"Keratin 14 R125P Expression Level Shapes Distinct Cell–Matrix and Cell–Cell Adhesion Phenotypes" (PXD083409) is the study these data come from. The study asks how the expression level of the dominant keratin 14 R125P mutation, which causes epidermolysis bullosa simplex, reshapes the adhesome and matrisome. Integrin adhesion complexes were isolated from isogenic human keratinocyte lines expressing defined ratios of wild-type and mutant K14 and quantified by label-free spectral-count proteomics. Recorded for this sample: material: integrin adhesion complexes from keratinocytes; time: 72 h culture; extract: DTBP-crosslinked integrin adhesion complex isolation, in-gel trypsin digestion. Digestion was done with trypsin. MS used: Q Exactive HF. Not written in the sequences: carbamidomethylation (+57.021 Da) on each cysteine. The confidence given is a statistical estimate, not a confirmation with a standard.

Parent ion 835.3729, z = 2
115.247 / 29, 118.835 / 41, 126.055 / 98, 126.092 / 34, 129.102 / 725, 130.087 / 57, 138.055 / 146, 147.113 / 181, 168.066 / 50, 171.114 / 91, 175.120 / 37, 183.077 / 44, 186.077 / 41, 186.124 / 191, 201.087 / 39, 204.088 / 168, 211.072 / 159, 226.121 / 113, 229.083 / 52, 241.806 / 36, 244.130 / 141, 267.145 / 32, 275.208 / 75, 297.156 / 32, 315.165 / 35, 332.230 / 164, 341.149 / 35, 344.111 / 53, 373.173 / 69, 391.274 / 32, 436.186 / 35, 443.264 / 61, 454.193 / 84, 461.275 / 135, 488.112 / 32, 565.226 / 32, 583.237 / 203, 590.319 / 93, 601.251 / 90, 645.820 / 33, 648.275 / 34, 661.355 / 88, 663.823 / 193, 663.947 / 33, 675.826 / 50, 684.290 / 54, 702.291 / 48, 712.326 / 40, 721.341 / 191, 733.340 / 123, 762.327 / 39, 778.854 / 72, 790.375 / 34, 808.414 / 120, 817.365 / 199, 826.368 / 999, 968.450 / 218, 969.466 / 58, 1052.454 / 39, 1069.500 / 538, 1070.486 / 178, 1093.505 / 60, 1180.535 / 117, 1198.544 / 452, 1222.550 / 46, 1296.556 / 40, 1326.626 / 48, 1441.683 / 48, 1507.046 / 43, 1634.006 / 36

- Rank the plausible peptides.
  (+42.01)-ADDKETCFAEEGKK [very likely, 90%]

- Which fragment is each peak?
  y1-H2O = 129.102; y1-NH3 = 130.087; y1 = 147.113; int GK = 186.124; a2 = 201.087; b2-H2O = 211.072; b2 = 229.083; int DK = 244.130; y2 = 275.208; int EGK-H2O = 297.156; int EGK = 315.165; y3 = 332.230; b3 = 344.111; int DKE = 373.173; y4-H2O = 443.264; b4-H2O = 454.193; y4 = 461.275; b5-H2O = 583.237; y5 = 590.319; b5 = 601.251; y6 = 661.355; y11++ = 663.823; b6-H2O = 684.290; b6 = 702.291; y12-H2O++ = 712.326; y12++ = 721.341; b13++ = 762.327; y13++ = 778.854; y7 = 808.414; parent-H2O++ = 826.368; y8 = 968.450; y9-NH3 = 1052.454; y9 = 1069.500; y10-H2O = 1180.535; y10 = 1198.544; y11 = 1326.626; y12 = 1441.683

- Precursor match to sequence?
  Since the calculated m/z is 835.3723, the error works out to +0.7 ppm.

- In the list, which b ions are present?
  b2, b3, b5, b6 and b13.

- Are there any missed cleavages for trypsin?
  The enzyme failed to cut after K4 and K13, giving a count of 2.